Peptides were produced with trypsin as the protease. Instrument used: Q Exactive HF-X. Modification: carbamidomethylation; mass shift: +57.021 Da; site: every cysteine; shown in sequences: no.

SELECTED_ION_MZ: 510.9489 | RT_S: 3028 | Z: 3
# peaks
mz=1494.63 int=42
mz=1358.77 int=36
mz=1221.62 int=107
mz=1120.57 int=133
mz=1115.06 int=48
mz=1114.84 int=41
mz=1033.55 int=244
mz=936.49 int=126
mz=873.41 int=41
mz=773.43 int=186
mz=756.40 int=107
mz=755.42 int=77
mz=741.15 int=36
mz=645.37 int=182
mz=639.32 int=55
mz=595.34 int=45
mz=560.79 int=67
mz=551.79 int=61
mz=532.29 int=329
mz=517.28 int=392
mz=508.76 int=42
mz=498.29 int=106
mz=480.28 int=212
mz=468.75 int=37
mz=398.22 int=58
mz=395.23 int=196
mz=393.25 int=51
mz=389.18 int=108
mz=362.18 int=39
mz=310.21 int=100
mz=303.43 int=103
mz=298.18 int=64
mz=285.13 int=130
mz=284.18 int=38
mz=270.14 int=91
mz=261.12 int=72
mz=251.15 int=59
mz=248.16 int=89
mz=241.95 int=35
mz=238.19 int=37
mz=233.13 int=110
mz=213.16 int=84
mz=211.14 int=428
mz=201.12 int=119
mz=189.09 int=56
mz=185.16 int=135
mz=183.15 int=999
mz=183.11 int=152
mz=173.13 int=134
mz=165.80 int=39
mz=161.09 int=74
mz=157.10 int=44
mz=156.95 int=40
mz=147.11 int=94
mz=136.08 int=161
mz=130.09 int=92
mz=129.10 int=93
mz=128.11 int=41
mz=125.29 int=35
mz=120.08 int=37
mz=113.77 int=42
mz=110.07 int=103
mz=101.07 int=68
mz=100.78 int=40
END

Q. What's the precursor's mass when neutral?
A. From (m/z − 1.00728) × 3 we get 1529.825 Da.

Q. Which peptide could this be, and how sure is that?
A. PIVTSPYQIHFTK, near certain, 99%

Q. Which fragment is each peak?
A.
- 147.11: y(1)
- 248.16: y(2)
- 395.23: y(3)
- 532.29: y(4)
- 645.37: y(5)
- 773.43: y(6)
- 936.49: y(7)
- 468.75: y(7) 2+
- 1033.55: y(8)
- 517.28: y(8) 2+
- 1120.57: y(9)
- 560.79: y(9) 2+
- 1221.62: y(10)
- 211.14: b(2)
- 310.21: b(3)
- 498.29: b(5)
- 595.34: b(6)
- 129.10: y(1)-H2O
- 130.09: y(1)-NH3
- 755.42: y(6)-H2O
- 756.40: y(6)-NH3
- 508.76: y(8)-NH3 2+
- 551.79: y(9)-H2O 2+
- 393.25: b(4)-H2O
- 480.28: b(5)-H2O
- 183.15: a(2)
- 161.09: internal TS-CO
- 173.13: internal VT-CO
- 183.11: internal VT-H2O
- 185.16: internal IV-CO
- 189.09: internal TS
- 201.12: internal VT
- 213.16: internal IV
- 233.13: internal PY-CO
- 251.15: internal IH
- 261.12: internal PY
- 285.13: internal HF
- 389.18: internal PYQ
- 398.22: internal IHF
- 639.32: internal PYQIH
- 101.07: Imm-Q
- 110.07: Imm-H
- 120.08: Imm-F
- 136.08: Imm-Y

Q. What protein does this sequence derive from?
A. Complement C3 (C3, P01024, Homo sapiens), residues 347 to 359; number of other genes with the same peptide: 1.

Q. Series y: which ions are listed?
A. y1, y2, y3, y4, y5, y6, y7, y8, y9 and y10.